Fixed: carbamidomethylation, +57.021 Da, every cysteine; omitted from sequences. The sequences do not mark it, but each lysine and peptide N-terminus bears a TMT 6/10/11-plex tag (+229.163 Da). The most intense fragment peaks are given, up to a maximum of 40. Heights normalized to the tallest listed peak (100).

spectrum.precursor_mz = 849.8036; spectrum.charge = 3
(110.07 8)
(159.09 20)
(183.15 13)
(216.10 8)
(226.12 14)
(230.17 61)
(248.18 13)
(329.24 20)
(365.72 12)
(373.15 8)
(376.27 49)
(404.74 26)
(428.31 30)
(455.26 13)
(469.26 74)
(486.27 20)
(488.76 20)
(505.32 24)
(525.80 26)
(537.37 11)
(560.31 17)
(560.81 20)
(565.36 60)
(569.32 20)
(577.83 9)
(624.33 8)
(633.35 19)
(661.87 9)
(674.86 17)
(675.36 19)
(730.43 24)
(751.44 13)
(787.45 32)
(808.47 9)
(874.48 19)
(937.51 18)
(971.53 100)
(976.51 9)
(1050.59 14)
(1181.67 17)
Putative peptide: VVHWGELSQTPIPSGPQEK
Match confidence: 99%
Lower-ranked matches: none close
PTMs: only the fixed ones
Matched intensity: 89%
Bonds covered: 15 of 18
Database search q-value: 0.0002
Stretches of unproven order: Q9-T10, P11-I12, P16-Q17
Peak assignments:
- immonium H, 110.07
- immonium W, 159.09
- internal SQ, 216.10
- internal PQ, 226.12
- intact tag, 230.17
- b1, 329.24
- y4++, 365.72
- internal WGE, 373.15
- y1, 376.27
- b5++, 404.74
- b2, 428.31
- b6++, 469.26
- y7++, 486.27
- y2, 505.32
- b7++, 525.80
- a3, 537.37
- b8-H2O++, 560.31
- b8-H2O++ 13C, 560.81
- b3, 565.36
- b8++, 569.32
- b9-H2O++, 624.33
- b10-H2O++, 674.86
- b10-H2O++ 13C, 675.36
- y4, 730.43
- b4, 751.44
- y5, 787.45
- b5, 808.47
- y6, 874.48
- b6, 937.51
- y7, 971.53
- b7, 1050.59
- y9, 1181.67

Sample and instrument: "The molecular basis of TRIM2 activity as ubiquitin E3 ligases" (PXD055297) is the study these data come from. Species listed for the study: Homo sapiens and Mus musculus. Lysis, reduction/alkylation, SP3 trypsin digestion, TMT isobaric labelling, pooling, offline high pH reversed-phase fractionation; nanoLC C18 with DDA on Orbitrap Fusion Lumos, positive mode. Digestion protease: trypsin. Ions fragmented via HCD.